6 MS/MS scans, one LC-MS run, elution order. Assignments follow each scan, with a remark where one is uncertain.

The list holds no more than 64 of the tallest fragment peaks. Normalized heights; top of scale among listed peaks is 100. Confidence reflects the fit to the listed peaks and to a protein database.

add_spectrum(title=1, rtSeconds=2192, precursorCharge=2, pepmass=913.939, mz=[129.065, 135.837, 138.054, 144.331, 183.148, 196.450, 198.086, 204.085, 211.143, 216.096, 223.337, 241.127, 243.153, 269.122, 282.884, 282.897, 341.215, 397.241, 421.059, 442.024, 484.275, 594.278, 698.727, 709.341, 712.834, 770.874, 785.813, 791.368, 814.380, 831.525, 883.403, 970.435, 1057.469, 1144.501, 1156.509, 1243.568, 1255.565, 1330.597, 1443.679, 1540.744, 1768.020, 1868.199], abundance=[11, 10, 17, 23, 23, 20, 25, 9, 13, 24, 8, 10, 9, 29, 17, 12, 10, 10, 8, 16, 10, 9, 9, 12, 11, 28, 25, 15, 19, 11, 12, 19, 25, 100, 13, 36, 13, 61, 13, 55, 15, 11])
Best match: not identified

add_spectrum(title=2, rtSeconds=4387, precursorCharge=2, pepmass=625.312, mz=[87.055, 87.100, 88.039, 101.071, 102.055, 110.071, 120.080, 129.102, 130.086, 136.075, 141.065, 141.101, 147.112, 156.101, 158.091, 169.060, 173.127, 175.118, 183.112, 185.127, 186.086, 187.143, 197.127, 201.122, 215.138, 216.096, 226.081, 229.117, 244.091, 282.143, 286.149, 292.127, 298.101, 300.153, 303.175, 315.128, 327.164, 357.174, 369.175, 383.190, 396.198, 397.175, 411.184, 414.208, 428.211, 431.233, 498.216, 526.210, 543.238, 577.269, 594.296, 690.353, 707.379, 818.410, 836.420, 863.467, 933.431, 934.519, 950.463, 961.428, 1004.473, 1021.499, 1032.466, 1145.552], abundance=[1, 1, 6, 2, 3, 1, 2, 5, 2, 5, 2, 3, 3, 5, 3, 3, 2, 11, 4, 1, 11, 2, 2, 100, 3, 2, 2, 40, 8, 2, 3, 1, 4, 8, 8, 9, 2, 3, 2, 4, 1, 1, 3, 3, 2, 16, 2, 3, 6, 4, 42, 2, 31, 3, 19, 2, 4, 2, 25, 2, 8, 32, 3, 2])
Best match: unidentified

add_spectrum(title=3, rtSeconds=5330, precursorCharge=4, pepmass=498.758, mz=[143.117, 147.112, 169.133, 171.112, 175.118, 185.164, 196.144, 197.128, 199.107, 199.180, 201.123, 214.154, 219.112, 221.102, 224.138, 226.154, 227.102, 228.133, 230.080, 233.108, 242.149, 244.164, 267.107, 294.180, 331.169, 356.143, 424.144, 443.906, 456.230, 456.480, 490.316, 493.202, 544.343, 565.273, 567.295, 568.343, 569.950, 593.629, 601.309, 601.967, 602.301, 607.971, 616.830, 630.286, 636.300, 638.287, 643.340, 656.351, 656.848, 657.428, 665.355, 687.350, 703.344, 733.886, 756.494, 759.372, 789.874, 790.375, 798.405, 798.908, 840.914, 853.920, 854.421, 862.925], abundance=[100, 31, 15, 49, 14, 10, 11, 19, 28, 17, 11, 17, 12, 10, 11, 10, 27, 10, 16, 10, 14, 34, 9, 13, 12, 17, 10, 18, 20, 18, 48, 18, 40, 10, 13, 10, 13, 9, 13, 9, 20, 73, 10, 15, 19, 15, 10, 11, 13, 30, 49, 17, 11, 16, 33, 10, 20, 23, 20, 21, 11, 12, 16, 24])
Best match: no confident match

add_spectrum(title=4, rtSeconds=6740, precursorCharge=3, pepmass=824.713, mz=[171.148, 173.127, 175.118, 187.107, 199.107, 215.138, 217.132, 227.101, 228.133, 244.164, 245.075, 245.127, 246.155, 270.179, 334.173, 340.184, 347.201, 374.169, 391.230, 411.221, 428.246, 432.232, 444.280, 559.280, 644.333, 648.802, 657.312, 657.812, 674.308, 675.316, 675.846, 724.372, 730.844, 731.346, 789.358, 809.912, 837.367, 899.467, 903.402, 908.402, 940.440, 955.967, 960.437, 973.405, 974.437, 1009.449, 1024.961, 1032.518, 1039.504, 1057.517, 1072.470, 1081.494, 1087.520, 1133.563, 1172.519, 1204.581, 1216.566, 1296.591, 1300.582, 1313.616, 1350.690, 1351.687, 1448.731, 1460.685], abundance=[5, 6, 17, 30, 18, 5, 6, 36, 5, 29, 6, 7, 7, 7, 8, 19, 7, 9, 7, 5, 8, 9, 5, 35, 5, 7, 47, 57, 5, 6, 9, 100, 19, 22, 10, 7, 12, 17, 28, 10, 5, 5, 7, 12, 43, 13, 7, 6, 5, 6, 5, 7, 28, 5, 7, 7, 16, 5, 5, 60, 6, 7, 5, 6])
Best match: unknown
Some peaks fit a peptide that may have been co-isolated: SVFPELANNNEWAR, 2+, precursor 823.90. Ions: y1 175.118, b2 187.107, y2 246.155, y3 432.232, y5 675.316, y6 789.358, y7 903.402, y8 974.437, y10 1216.566, y11 1313.616, y12 1460.685

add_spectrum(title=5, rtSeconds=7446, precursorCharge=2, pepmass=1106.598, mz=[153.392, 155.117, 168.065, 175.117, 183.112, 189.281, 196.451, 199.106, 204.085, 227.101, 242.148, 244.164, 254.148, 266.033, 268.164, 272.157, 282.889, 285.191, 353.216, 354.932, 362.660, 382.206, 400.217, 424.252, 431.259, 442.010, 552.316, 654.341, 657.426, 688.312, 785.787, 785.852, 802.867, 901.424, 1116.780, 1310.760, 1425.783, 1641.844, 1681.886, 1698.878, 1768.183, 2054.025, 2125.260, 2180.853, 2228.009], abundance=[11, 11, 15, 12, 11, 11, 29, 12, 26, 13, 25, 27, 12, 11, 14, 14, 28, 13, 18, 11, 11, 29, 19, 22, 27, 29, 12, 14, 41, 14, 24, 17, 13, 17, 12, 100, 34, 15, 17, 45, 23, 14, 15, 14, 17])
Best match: unidentified

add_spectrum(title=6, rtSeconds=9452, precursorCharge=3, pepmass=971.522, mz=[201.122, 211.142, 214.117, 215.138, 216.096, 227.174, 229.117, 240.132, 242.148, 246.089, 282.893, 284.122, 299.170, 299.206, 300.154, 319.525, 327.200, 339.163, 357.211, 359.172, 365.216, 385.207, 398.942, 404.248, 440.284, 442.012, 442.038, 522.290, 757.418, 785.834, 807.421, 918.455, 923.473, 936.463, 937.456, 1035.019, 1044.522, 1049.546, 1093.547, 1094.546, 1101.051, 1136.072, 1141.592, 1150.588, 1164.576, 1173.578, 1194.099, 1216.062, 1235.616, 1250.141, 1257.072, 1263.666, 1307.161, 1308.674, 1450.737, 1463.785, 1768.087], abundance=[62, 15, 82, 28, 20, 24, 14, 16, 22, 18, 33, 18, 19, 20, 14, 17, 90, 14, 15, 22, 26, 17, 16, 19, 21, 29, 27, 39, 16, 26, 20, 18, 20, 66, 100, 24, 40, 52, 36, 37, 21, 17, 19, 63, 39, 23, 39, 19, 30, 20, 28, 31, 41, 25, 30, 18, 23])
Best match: unidentified

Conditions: Organism of origin: Sparus aurata. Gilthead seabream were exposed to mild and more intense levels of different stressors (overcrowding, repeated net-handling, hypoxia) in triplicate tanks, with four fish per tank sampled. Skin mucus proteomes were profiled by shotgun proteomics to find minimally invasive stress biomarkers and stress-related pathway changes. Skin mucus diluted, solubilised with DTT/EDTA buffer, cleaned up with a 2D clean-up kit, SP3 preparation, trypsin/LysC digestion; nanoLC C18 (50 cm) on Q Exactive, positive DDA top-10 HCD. Conditions of this sample: material: skin mucus; treatment: hypoxia. Proteins were digested with trypsin. Spectra were acquired on Q Exactive.